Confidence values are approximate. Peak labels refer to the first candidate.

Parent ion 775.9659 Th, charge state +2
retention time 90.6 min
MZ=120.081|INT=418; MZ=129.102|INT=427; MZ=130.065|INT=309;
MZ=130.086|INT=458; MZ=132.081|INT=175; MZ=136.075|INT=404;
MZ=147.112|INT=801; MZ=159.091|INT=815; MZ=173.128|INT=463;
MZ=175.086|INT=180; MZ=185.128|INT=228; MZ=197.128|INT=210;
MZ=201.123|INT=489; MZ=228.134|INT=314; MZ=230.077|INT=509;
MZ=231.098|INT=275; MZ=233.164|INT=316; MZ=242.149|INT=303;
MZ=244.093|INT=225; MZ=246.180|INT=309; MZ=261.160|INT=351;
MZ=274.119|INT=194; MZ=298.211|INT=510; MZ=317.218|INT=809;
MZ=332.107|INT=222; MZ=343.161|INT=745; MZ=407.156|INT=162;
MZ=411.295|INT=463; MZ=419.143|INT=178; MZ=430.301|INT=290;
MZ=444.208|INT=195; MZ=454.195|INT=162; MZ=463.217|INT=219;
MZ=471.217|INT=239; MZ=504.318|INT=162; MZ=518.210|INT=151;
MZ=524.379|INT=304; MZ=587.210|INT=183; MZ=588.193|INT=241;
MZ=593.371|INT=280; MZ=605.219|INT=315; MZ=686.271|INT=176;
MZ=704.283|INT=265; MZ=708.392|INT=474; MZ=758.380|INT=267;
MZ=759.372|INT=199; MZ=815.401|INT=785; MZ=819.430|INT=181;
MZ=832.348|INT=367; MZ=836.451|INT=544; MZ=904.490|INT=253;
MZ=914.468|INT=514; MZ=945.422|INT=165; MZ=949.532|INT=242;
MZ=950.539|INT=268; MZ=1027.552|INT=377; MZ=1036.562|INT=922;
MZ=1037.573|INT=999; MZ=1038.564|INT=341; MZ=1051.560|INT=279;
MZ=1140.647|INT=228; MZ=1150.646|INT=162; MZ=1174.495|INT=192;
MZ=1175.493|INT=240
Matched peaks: 815.40 (y8) | 914.47 (y9) | 298.21 (b3) | 411.30 (b4) | 1027.55 (y10) | 524.38 (b5) | 758.38 (y7) | 185.13 (b2) | 1140.65 (y11)
Candidate sequences:
1. ALLLLLVGGVDQSPR - 99%
PTMs: none
Chemical formula: C70H123N19O20
Theoretical neutral mass: 1549.9192 Da
Matched intensity: 16%
Bonds covered: 7 of 14
Protein match: DNA replication licensing factor MCM7 (MCM7, P33993)
Species: Homo sapiens
Neutral mass: 1549.917 Da
Residues whose order the peaks leave open: A1-L2, G9-R15

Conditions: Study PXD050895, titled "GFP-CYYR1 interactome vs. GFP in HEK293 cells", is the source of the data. The specimen is from Homo sapiens. Conditions of this sample: strain: HEK293; material: cell lysate; extract: GFP-Trap affinity pull-down. The protein sample was treated with trypsin for digestion. Run on Q Exactive HF-X, fragmented with HCD.